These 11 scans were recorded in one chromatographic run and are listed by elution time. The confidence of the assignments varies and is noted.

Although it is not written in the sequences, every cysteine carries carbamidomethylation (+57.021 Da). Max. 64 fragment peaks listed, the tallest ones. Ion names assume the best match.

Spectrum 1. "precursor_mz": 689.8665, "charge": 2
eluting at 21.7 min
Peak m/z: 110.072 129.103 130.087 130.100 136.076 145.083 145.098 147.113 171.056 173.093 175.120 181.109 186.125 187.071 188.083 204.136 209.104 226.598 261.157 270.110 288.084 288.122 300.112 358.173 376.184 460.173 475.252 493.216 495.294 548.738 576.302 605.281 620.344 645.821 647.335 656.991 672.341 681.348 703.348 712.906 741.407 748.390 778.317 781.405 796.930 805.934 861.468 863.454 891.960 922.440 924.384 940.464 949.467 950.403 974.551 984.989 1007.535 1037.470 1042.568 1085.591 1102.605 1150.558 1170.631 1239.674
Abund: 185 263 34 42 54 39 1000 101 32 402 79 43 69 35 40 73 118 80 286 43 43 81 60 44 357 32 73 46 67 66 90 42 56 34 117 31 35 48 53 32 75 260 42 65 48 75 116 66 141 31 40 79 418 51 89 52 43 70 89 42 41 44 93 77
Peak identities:
m/z 175.12: y1
m/z 1042.57: y10
m/z 1170.63: y11
m/z 209.10: b2
m/z 181.11: a2
m/z 681.35: precursor-NH3++
m/z 110.07: H immonium
Peptide candidates:
#1 HAQGEINAGINVR | 0.20
#2 M[Oxidation]IEKIATDISNK | 0.05

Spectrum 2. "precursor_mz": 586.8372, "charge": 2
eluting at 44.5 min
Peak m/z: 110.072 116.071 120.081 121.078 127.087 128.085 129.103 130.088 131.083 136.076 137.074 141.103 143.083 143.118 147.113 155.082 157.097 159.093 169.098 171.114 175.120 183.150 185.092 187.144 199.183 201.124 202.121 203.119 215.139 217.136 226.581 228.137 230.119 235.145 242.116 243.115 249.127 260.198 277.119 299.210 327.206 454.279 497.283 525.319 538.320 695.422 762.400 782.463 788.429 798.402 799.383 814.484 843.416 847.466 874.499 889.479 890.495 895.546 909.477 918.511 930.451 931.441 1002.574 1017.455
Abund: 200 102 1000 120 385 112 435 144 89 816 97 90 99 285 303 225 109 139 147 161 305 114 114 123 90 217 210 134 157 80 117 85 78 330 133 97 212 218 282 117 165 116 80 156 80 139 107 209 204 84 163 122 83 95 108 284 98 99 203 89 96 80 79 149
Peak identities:
m/z 175.12: y1
m/z 788.43: y8
m/z 889.48: y9
m/z 171.11: b2
m/z 143.12: a2
Peptide candidates:
#1 GIITGSADGLLR | 0.75

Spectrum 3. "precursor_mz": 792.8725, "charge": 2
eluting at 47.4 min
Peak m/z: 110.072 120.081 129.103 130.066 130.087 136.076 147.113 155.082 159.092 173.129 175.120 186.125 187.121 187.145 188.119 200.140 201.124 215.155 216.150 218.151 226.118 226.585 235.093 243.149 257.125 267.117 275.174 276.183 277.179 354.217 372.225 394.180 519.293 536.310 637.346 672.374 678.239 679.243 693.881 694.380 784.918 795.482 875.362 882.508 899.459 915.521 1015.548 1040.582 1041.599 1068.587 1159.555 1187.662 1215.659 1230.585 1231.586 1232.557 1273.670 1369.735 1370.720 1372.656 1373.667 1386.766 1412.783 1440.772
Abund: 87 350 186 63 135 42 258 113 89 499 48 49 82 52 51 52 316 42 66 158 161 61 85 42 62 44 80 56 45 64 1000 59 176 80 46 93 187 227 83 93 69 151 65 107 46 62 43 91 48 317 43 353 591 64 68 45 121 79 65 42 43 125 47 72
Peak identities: none
Peptide candidates: unassigned

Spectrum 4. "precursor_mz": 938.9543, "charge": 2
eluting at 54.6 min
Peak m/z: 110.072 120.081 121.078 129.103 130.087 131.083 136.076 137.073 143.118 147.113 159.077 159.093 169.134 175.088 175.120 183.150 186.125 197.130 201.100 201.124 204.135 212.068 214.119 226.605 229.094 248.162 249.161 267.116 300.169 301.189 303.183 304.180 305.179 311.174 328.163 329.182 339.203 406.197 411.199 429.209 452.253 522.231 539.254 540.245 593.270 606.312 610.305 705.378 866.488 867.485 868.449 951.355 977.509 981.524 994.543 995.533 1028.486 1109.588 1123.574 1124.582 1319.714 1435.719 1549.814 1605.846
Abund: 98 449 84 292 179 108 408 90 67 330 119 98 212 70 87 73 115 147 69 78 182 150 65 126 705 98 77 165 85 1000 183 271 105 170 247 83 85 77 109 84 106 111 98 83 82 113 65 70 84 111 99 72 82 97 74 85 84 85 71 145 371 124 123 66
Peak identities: none
Peptide candidates: none found

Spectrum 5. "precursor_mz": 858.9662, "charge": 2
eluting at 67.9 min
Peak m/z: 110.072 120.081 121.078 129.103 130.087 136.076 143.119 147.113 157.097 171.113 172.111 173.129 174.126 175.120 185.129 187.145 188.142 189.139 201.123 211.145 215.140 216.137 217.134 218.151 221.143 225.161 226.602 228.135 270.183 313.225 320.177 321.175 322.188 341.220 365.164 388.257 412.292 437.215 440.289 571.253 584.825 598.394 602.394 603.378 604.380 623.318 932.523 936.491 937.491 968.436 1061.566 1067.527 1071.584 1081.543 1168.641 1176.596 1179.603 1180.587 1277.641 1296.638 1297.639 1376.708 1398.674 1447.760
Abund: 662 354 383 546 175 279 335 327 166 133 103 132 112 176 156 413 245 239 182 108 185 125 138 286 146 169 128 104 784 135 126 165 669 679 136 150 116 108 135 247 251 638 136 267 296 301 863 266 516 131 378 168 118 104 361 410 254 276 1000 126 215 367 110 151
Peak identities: none
Peptide candidates: not identified

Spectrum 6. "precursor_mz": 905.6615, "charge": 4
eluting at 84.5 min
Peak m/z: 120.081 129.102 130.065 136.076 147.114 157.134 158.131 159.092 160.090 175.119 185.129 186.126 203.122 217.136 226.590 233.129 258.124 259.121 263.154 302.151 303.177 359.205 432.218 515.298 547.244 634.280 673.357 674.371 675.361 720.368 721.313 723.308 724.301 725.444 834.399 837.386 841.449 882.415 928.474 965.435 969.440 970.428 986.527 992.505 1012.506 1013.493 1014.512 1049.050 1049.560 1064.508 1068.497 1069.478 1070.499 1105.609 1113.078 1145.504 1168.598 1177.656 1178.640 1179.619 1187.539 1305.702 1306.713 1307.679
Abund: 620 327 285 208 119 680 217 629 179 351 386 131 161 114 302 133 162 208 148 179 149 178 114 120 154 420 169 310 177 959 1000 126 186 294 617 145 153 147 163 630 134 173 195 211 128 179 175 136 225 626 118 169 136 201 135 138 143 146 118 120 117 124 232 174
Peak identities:
m/z 175.12: y1
m/z 303.18: y2
m/z 432.22: y3
m/z 547.24: y4
m/z 634.28: y5
m/z 721.31: y6
m/z 834.40: y7
m/z 965.44: y8
m/z 1064.51: y9
m/z 185.13: b2
m/z 882.42: b15++
m/z 157.13: a2
m/z 120.08: F immonium
m/z 159.09: W immonium
Peptide candidates:
#1 AIMSNEEFDNLKEELM[Oxidation]WEGSSVVMLSSDEQR | 0.75
#2 AIM[Oxidation]SNEEFDNLKEELMWEGSSVVMLSSDEQR | 0.10

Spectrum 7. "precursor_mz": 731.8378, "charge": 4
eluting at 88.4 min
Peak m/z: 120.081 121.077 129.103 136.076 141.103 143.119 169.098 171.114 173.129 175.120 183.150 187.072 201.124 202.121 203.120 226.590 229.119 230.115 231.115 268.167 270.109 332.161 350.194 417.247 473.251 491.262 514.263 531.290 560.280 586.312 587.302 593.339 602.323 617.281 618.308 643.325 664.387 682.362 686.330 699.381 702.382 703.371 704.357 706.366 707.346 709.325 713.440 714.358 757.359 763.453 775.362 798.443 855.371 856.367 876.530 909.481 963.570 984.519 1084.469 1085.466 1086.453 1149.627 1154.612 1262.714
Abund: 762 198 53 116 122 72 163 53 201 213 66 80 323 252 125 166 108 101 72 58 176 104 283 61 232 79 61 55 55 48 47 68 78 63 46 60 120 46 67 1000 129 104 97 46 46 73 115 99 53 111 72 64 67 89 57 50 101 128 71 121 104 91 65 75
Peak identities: none
Peptide candidates: unassigned
Several fragments fit a peptide of similar m/z: TVIDASLVAGFTIR (2+), giving y1 175.12, b2 201.12, b6 587.30, y5 593.34, y8 876.53, y11 1149.63, y12 1262.71

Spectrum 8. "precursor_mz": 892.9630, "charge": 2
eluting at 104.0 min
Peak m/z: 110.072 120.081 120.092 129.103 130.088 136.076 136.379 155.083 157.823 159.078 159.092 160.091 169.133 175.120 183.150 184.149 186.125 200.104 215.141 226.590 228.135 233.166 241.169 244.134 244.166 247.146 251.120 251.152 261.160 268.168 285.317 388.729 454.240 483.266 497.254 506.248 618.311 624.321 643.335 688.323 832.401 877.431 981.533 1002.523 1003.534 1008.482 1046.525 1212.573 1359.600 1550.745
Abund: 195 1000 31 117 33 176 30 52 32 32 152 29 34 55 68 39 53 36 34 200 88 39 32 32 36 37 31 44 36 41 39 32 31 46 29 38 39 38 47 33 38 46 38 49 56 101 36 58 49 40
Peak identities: none
Peptide candidates: not identified

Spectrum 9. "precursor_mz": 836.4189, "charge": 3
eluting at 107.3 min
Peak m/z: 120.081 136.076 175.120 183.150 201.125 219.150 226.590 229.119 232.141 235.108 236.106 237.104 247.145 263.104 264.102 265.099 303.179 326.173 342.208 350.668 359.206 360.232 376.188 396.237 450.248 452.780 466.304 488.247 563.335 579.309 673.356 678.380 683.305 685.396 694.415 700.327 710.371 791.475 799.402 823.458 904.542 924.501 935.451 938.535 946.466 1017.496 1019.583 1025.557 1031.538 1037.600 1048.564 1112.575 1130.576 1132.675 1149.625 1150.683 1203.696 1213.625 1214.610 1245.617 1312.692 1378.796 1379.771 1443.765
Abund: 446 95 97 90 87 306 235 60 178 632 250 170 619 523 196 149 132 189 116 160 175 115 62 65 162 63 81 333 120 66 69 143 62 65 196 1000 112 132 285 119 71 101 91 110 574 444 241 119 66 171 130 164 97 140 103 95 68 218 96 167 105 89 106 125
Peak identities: none
Peptide candidates: unassigned
Several fragments fit a peptide of similar m/z: VFLPIDPGVVLLDIAFVPDEPSR (3+), giving y1 175.12, b2 247.15, y3 359.21, y4 488.25, b6 685.40, y6 700.33, b9 938.54, y8 946.47, y9 1017.50, b10 1037.60, b11 1150.68, y11 1245.62, b13 1378.80

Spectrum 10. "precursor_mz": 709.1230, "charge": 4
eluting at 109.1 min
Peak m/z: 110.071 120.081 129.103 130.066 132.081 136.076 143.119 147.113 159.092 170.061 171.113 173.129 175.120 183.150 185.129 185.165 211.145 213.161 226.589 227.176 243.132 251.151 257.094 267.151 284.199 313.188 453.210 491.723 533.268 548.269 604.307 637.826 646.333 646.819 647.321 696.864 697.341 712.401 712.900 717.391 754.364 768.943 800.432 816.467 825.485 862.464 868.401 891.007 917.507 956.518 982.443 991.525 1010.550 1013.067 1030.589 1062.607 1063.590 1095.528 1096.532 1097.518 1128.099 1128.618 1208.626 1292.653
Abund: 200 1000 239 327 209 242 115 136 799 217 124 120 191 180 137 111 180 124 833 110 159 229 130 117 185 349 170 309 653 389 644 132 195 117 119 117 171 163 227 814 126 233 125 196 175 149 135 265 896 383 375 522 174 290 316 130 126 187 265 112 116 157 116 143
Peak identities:
m/z 147.11: y1
m/z 712.40: y12++
m/z 768.94: y13++
m/z 825.49: y14++
m/z 891.01: y15++
m/z 956.52: y16++
m/z 1013.07: y17++
m/z 1062.61: y18++
m/z 129.10: y1-H2O
m/z 110.07: H immonium
m/z 120.08: F immonium
m/z 136.08: Y immonium
m/z 159.09: W immonium
m/z 712.90: y12++ 13C
Peptide candidates:
#1 WSASMM[Oxidation]VLMMILHVFRVYLTGGFK | 0.45
#2 WSASM[Oxidation]MVLMMILHVFRVYLTGGFK | 0.45
Protein: Cytochrome b6 (petB, P56773)
Apparently also in the isolation window: HLSDPFGNNLLTVIAGTAER (3+), giving y1 175.12, b2 251.15, b4 453.21, y5 533.27, y6 604.31, y7 717.39, y8 816.47, b8 868.40, y9 917.51, b9 982.44, y10 1030.59, b10 1095.53

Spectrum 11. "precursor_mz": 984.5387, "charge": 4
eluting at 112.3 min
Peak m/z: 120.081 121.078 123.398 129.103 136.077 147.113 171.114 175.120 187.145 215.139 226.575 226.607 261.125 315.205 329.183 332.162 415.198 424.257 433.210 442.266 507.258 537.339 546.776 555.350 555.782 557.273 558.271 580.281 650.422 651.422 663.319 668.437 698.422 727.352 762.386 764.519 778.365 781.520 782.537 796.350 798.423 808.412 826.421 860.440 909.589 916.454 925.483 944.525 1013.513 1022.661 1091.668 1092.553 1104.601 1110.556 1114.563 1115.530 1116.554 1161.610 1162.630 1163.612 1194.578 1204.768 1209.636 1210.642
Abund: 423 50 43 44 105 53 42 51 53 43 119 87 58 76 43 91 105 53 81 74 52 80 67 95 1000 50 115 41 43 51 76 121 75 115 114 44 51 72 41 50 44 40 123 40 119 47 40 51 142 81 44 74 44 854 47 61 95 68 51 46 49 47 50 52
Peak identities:
m/z 147.11: y1
m/z 315.21: y3
m/z 916.45: y12
m/z 1013.51: y13
m/z 507.26: y13++
m/z 1110.56: y14
m/z 555.78: y14++
m/z 1209.64: y15
m/z 215.14: b2
m/z 329.18: b3
m/z 442.27: b4
m/z 555.35: b5
m/z 668.44: b6
m/z 781.52: b7
m/z 909.59: b9
m/z 1022.66: b10
m/z 129.10: y1-H2O
m/z 1092.55: y14-H2O
m/z 546.78: y14-H2O++
m/z 424.26: b4-H2O
m/z 537.34: b5-H2O
m/z 650.42: b6-H2O
m/z 1091.67: b11-H2O
m/z 1204.77: b12-H2O
m/z 187.15: a2
m/z 171.11: int(LG)
m/z 261.13: int(M[Oxidation]L)
m/z 332.16: int(PYA)
m/z 433.21: int(PYAT)
m/z 580.28: int(PYATF)
m/z 727.35: int(PYATFF)
m/z 120.08: F immonium
m/z 136.08: Y immonium
m/z 1210.64: y15 13C
Peptide candidates:
#1 TLNLLLLGALSLPTGYM[Oxidation]LVPYATFFVPPGTGGGGGGTPAK | 0.90
Cleavages seen: 14 of 39

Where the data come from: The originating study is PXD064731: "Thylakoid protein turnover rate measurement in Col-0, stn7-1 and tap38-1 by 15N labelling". Sample origin: Arabidopsis thaliana. Conditions of this sample: strain: Col-0; genotype: wild type; treatment: 15N metabolic labelling. Cleaved with trypsin. Fragmentation by HCD; spectra measured on Orbitrap Exploris 240.